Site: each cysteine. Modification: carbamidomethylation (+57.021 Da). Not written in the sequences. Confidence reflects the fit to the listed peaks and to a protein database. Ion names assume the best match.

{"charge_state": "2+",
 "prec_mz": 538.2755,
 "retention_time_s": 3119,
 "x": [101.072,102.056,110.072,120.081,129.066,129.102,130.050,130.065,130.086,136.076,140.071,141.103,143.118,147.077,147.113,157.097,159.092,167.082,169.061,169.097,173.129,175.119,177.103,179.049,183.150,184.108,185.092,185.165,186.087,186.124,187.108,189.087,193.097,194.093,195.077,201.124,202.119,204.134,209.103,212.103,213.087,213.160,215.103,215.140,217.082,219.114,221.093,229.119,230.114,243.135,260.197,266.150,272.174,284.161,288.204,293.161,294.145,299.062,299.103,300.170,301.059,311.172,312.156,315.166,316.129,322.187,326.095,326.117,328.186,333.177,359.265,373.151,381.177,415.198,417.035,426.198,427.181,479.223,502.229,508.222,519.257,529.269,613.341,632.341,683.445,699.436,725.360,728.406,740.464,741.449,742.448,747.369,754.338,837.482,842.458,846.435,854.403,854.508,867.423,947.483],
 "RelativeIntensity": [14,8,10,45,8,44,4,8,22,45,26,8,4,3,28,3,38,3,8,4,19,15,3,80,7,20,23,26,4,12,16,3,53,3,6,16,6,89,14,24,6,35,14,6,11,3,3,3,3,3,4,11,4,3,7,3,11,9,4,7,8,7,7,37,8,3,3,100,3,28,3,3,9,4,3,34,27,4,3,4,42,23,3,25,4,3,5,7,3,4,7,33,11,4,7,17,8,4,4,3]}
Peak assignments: {"y1 +K": 147.113, "y2 +G": 204.134, "y3 +E": 333.177, "y4 +W": 519.257, "y5 +L": 632.341, "y6 +D": 747.369, "y7 +V": 846.435, "y8 +T": 947.483, "b2 +QT": 230.114, "y1-H2O": 129.102, "y1-NH3": 130.086, "y2-H2O": 186.124, "y2-NH3": 187.108, "y3-H2O": 315.166, "y4-NH3": 502.229, "b2-H2O": 212.103, "b2-NH3": 213.087, "b3-H2O": 311.172, "b3-NH3": 312.156, "b4-H2O": 426.198, "b4-NH3": 427.181, "b6-H2O": 725.360, "b7-H2O": 854.403, "a1": 101.072, "a2": 202.119, "p-H2O 2+": 529.269, "VDL internal": 328.186, "WEG internal": 373.151, "DLW internal": 415.198, "imm. E": 102.056, "imm. W": 159.092}
Shortlist:
  QTVDLWEGK: 99%
Calculated monoisotopic mass: 1074.5346 Da
Mass error: +1.7 ppm
Explained intensity: 43%
Precursor neutral mass: 1074.536 Da
Peptide ends: one end was not made by the enzyme

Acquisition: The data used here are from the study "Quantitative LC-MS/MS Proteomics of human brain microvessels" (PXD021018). Sample from Homo sapiens. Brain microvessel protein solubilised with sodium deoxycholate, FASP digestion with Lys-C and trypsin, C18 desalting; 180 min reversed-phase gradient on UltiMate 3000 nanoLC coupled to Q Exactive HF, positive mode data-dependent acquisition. The sample: material: brain microvessels; extract: tryptic peptides (FASP). Digestion protease: trypsin. Fragmentation by HCD; spectra measured on Q Exactive HF.